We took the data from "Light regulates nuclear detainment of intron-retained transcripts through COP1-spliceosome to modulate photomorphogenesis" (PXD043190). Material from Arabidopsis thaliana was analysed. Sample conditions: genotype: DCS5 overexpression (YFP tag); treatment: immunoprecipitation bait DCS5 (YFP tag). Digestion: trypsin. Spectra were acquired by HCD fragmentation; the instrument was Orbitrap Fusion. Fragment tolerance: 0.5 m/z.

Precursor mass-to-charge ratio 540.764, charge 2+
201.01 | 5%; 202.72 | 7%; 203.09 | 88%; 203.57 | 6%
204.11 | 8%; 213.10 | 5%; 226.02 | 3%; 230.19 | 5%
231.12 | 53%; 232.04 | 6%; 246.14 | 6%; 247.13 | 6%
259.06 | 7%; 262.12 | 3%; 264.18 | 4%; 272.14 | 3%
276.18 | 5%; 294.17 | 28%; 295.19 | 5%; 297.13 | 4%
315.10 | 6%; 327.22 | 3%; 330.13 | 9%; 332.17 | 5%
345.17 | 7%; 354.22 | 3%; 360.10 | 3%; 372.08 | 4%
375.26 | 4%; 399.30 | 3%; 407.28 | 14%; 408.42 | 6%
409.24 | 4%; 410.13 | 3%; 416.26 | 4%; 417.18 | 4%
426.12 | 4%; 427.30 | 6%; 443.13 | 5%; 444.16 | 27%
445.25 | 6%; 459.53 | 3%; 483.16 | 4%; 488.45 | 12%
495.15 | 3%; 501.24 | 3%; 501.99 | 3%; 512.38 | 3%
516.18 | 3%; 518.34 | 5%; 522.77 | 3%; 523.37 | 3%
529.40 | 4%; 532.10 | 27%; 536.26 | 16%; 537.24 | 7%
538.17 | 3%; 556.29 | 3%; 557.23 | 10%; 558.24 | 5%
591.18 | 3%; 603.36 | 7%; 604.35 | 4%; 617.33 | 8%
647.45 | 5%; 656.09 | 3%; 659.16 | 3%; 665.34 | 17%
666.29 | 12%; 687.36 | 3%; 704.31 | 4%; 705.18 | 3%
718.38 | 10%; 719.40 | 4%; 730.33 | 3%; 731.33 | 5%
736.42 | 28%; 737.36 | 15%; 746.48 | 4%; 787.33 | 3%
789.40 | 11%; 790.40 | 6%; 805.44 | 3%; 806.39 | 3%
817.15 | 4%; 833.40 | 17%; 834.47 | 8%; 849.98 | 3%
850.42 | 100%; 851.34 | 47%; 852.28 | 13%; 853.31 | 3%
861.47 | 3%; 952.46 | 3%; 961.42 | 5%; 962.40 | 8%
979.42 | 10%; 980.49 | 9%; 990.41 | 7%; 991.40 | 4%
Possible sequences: {"TENAEEIFK": "high"}
Molecular formula: C47H73N11O18
Calculated mass: 1079.5135 Da
Matched intensity: 55%
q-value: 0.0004
Observed mass: 1079.513 Da
Peak labels:
203.09: a2
213.10: b2-H2O
231.12: b2
276.18: y2-H2O
294.17: y2
327.22: b3-H2O
345.17: b3
407.28: y3
416.26: b4
518.34: y4-H2O
536.26: y4
537.24: y4 isotope
665.34: y5
718.38: y6-H2O
736.42: y6
737.36: y6 isotope
787.33: b7
833.40: y7-NH3
834.47: y7-NH3 isotope
850.42: y7
851.34: y7 isotope
961.42: y8-H2O
962.40: y8-NH3
979.42: y8